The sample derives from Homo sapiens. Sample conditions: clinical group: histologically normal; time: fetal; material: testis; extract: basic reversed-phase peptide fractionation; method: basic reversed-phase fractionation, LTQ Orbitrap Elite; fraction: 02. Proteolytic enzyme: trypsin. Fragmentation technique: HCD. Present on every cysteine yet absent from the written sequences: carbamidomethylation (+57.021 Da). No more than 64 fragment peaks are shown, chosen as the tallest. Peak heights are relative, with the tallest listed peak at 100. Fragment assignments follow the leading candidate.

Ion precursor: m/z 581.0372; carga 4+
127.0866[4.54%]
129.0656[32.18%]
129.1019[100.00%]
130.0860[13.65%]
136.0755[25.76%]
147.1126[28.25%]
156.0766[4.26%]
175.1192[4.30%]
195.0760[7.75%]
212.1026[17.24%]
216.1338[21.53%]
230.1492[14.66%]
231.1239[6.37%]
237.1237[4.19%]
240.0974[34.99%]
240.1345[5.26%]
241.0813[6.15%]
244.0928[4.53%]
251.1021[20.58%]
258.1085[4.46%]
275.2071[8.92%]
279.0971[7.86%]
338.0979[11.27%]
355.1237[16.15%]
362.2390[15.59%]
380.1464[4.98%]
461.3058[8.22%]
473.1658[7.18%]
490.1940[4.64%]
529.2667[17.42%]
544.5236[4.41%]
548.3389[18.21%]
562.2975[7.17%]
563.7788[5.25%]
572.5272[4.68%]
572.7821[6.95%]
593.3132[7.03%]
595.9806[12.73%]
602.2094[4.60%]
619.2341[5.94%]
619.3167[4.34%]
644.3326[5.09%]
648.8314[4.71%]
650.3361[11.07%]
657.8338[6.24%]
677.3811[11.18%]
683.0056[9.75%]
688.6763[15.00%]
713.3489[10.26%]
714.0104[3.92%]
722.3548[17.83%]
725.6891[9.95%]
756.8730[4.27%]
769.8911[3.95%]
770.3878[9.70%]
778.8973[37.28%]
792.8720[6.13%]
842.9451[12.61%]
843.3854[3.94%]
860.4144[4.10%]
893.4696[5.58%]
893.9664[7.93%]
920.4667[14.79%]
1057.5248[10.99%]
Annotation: 129.10 = y1-H2O+, 778.90 = y13++, 240.10 = b2-H2O+, 147.11 = y1+, 136.08 = Y immonium, 216.13 = SK internal, 251.10 = DY-CO internal, 548.34 = y5+, 722.35 = y12++, 529.27 = y9++, 355.12 = b3-H2O+, 362.24 = y3+, 688.68 = y17+++, 920.47 = y8+, 230.15 = TK internal, 130.09 = y1-NH3+, 595.98 = y15+++, 842.95 = y14++, 677.38 = y6+, 650.34 = y16+++, 1057.52 = y9+, 713.35 = y12-H2O++, 770.39 = y13-NH3++, 275.21 = y2+, 461.31 = y4+, 893.97 = y15++ isotope, 279.10 = DY internal, 562.30 = y14+++, 593.31 = y10++, 657.83 = y11++, 241.08 = b2-NH3+, 619.23 = b5-H2O+, 893.47 = y15++, 380.15 = DYT internal, 648.83 = y11-H2O++, 244.09 = QD internal, 258.11 = b2+, 860.41 = b7-H2O+, 769.89 = y13-H2O++
Plausible peptides:
1. EQDYTKLEEKHNEESVSKK (firm)
Elemental formula: C98H157N27O38
Calculated mass: 2320.1183 Da
Error: +0.6 ppm
Cleavages seen: 16 of 18
Precursor neutral mass: 2320.120 Da